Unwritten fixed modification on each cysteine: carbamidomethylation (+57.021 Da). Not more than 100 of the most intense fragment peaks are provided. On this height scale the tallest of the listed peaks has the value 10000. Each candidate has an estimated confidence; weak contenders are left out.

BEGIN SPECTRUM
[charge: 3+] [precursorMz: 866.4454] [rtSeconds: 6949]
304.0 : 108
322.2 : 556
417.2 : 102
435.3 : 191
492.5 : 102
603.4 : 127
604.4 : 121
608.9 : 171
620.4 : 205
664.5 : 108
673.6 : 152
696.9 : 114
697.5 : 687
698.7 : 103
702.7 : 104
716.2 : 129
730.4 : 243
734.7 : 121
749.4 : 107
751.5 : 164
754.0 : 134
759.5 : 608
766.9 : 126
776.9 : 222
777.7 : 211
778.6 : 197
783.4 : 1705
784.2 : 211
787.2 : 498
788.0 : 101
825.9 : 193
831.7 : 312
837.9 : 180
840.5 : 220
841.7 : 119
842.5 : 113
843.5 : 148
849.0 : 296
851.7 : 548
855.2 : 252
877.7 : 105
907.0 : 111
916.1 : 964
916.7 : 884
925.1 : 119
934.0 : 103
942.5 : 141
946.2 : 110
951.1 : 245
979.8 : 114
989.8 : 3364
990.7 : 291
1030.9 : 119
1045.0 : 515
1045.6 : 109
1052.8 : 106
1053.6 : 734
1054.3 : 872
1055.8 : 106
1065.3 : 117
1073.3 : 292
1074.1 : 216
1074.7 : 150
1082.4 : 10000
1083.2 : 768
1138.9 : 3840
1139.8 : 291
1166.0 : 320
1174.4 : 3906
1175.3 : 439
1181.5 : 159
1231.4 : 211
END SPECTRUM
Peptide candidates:
1. SYALGQFEELNENNKYPGLGLIK (prob. 50%)
2. SYAIGQFEELNENNKYPGLGLIK (prob. 50%)
The sequence fits with Ile and with Leu.
Peak assignments (best match):
  322.2 b3
  620.4 b6
  697.5 y7
  698.7 y7 M+1
  730.4 y13++
  783.4 y21+++
  787.2 y14++
  851.7 y15++
  916.1 y16++
  951.1 b16++
  989.8 y17++
  1053.6 y18++
  1082.4 y19++
  1138.9 y20++
  1174.4 y21++

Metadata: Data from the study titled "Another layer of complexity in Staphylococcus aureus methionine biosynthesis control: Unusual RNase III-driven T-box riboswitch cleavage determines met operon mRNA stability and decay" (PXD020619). Sample: Staphylococcus aureus subsp. aureus str. Newman. Glass-bead lysis, TCEP reduction, iodoacetamide alkylation, tryptic in-solution digest, C18 ZipTip desalting; nanoLC (20 cm C18, 180 min acetonitrile gradient) on Orbitrap Elite/Velos Pro, full scan at 60,000 resolution, top-20 CID MS/MS in ion trap. The digestion used trypsin. Acquired with CID fragmentation. Expect fragment mass errors of up to 0.5 m/z.